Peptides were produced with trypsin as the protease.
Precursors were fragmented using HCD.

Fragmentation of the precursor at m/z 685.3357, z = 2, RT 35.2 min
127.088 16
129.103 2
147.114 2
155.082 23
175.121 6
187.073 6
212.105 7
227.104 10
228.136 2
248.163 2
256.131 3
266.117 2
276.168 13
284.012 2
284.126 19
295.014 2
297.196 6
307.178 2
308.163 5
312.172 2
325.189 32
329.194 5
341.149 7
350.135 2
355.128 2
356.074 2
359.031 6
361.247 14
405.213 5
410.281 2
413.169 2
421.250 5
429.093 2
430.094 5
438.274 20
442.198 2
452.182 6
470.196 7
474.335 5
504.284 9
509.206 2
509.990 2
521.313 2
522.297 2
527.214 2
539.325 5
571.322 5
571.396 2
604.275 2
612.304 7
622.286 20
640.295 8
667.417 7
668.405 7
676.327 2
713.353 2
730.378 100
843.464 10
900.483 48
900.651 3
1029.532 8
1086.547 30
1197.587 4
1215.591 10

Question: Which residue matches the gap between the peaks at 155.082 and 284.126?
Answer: Spacing 129.044 -> glutamate (E), residue mass 129.043.

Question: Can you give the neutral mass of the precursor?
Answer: The value is 1368.657 Da, the product of (m/z − 1.00728) and 2.

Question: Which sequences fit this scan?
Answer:
  GPEGQ[+0.9840]GLPEVETR (99%)

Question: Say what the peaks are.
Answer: 127.09: a2; 155.08: b2; 175.12: y1; 187.07: EG internal; 227.10: PE internal; 256.13: a3; 266.12: b3-H2O; 276.17: y2; 284.13: b3; 341.15: b4; 405.21: y3; 413.17: PEGQ[+0.9840] internal; 442.20: a5; 452.18: b5-H2O; 470.20: b5; 504.28: y4; 509.21: b6-H2O; 527.21: b6; 612.30: a7; 622.29: b7-H2O; 640.30: b7; 676.33: p-H2O(2+); 713.35: y6-NH3; 730.38: y6; 843.46: y7; 900.48: y8; 1029.53: y9; 1086.55: y10; 1197.59: y11-H2O; 1215.59: y11

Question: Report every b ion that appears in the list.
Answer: b2, b3, b4, b5, b6 and b7.